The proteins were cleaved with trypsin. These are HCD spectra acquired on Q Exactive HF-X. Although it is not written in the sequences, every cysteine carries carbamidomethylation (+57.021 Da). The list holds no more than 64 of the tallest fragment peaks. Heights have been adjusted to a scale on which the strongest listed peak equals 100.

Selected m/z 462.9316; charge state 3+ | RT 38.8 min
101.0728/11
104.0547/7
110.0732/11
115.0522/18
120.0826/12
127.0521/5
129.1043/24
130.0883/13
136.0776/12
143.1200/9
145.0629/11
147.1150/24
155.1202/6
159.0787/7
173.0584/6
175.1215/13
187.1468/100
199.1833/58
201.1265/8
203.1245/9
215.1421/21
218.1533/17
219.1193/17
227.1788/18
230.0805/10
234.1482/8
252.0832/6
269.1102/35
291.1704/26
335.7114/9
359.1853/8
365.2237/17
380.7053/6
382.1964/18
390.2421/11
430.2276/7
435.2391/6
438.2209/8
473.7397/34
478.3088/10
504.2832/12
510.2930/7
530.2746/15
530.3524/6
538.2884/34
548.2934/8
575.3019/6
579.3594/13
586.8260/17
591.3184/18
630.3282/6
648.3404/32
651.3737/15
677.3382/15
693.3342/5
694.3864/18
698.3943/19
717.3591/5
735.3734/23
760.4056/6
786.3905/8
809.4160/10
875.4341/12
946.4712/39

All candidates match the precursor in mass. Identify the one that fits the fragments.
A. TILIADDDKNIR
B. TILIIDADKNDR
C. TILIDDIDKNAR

Chosen: A (TILIADDDKNIR).

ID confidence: very strong
Identified fragments: {"y(1)": 175.12, "a(2)": 187.15, "b(2)": 215.14, "y(6)^2+": 380.71, "y(7)^2+": 438.22, "y(8)^2+": 473.74, "y(4)": 530.35, "y(10)^2+": 586.83, "y(6)": 760.41, "y(7)": 875.43, "y(8)": 946.47}
Probable co-eluting peptide: MHIVGLSGSNVGSK/3 at m/z 462.59, with y(1) 147.12, y(2) 234.15, b(2) 269.11, y(3) 291.17, b(3) 382.20, y(4) 390.24, y(5) 504.28, b(5) 538.29, y(6) 591.32, y(7) 648.34, b(6) 651.37, y(8) 735.37